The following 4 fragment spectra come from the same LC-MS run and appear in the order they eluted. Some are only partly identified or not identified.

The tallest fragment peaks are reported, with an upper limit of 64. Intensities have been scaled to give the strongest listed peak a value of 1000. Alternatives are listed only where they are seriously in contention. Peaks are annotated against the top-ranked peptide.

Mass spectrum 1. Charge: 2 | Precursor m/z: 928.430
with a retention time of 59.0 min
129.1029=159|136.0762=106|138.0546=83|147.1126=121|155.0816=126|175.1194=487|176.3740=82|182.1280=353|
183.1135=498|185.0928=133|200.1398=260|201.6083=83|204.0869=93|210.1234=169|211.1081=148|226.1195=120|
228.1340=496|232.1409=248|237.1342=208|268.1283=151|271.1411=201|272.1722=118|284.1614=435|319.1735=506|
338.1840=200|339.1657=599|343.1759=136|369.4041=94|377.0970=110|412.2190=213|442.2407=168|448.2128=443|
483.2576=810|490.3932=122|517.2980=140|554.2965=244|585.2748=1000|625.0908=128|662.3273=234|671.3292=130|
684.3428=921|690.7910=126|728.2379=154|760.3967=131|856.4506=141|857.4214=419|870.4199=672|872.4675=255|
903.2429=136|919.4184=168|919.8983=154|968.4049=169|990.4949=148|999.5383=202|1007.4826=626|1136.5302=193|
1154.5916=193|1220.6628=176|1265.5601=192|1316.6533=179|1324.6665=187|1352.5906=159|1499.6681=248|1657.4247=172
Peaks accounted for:
ion	m/z
y5	585.27
y6	684.34
y7	870.42
y8	1007.48
b3-NH3	339.17
y3	319.17
b2	228.13
y1	175.12
y4	448.21
a2	200.14
y12	1499.67
y2	232.14
int(VH)	237.13
b3-H2O	338.18
y9	1136.53
y10	1265.56
b2-H2O	210.12
b8-NH3	968.40
precursor-NH3++	919.42
y11	1352.59
b2-NH3	211.11
Matches:
1. QVQFSEEHWVHESGR selected as M+1 (90%)

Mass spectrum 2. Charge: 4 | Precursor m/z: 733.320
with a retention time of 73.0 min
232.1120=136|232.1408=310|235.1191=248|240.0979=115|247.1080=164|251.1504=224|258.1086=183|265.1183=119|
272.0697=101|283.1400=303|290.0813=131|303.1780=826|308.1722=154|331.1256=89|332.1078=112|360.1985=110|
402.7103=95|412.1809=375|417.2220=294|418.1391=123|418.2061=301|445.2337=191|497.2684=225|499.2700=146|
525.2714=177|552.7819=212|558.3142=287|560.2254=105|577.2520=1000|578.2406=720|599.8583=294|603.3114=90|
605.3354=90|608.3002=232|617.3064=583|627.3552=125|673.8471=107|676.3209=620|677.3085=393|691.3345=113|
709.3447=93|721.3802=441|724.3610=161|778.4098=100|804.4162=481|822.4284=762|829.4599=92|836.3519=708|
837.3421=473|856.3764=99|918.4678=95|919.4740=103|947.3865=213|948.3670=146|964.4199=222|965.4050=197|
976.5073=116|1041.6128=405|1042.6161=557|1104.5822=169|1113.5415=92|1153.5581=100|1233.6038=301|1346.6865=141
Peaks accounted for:
ion	m/z
y5	577.25
y3	303.18
b7	822.43
y7	836.35
y6	676.32
b11++	617.31
b7-H2O	804.42
b6	721.38
int(PGQE)	412.18
y2	232.14
int(PGQ)	283.14
b11	1233.60
y4	417.22
b5	558.31
b11-H2O++	608.30
b2	251.15
y8-NH3	947.39
b10++	552.78
b4	445.23
int(QE)	258.11
int(PGQEI)	525.27
int(YT-H2O)	247.11
b3	308.17
b12	1346.69
int(C(cam)E)	290.08
int(C(cam)EQ)	418.14
int(YT)	265.12
b9	976.51
int(QE-H2O)	240.10
int(TN(deam)D)	332.11
b12++	673.85
y5-NH3	560.23
b8	919.47
int(C(cam)E-H2O)	272.07
b7-H2O++	402.71
Matches:
1. LHGHLYTPGQEITN(deam)DC(cam)EQC(cam)VC(cam)NAGR (40%)
2. LHGHLYTPGQEITNDC(cam)EQ(deam)C(cam)VC(cam)NAGR (30%)
3. LHGHLYTPGQEITNDC(cam)EQC(cam)VC(cam)N(deam)AGR (20%)
4. LHGHLYTPGQEITNDC(cam)EQC(cam)VC(cam)NAGR selected as M+1 (10%)

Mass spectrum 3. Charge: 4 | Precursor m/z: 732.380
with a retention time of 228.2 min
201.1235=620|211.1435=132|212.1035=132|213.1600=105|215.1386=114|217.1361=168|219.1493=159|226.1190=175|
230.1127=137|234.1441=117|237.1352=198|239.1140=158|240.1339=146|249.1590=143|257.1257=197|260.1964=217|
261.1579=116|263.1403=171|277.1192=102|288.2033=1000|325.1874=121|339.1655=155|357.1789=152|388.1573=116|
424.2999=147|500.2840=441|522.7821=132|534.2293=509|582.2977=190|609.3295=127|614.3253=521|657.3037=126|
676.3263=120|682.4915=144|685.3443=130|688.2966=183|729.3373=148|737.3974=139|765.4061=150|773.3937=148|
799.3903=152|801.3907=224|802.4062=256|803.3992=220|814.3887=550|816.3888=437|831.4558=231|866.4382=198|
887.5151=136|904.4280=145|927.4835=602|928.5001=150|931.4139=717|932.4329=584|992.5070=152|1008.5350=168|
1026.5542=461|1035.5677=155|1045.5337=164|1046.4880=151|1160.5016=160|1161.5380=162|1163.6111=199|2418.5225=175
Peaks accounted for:
ion	m/z
y2	288.20
y8	931.41
b8	927.48
b7	814.39
y5	614.33
b9	1026.55
y4	500.28
y7	816.39
b9-H2O	1008.54
y10	1160.50
b6	685.34
Matches:
1. KPTETQELVQQVLSLATQDSDNPDLR selected as M+1 (90%)

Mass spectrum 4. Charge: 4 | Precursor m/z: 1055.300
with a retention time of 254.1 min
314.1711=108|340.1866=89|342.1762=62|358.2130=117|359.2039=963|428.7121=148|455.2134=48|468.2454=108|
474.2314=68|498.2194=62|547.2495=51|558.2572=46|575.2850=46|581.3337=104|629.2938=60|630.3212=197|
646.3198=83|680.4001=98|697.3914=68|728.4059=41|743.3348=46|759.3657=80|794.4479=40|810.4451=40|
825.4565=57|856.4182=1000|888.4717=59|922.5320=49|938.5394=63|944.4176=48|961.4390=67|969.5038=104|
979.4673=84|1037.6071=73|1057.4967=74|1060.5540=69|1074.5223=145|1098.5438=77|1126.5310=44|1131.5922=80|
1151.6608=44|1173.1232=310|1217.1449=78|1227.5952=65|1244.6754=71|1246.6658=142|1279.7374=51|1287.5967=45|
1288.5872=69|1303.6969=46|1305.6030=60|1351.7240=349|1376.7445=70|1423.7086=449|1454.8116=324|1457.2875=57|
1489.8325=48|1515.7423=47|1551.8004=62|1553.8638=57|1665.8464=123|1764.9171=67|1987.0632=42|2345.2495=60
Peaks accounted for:
ion	m/z
y8	856.42
y3	359.20
y13	1423.71
y24++	1351.72
y21++	1173.12
y6	630.32
y8++	428.71
b10	1074.52
y22++	1246.67
y15	1665.85
int(PIF)	358.21
int(PLEQ)	468.25
b3	314.17
y9	969.50
int(PLEQL)	581.33
int(PLEQLV)	680.40
int(PLE)	340.19
b6	646.32
y7	759.37
y10	1098.54
b10-NH3	1057.50
b13-NH3	1288.59
y4	474.23
int(PIFPLE)	697.39
y16	1764.92
b9	961.44
y11	1227.60
int(PEGVD)	498.22
y14	1551.80
y3-NH3	342.18
y21	2345.25
b13	1305.60
b6-NH3	629.29
int(PVEE)	455.21
b9-NH3	944.42
b15	1515.74
b5-NH3	558.26
b5	575.29
b7-NH3	743.33
b13-H2O	1287.60
Matches:
1. VDVFNANSNLSSGPLPIFPLEQLVNKPVEELPEGVDPSR selected as M+1 (90%)

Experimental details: Derived from Homo sapiens. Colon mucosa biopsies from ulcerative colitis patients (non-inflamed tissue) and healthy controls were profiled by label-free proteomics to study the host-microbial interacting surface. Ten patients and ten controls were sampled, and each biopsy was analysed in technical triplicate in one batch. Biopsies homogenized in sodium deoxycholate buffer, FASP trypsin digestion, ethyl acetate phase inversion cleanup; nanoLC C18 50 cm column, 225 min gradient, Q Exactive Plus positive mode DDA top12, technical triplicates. Conditions of this sample: material: colon mucosa biopsy (sigmoid); clinical group: healthy control; method: nanoLC C18, Q Exactive Plus, positive DDA, label-free. Digestion was done with trypsin. Which fragmentation method? HCD.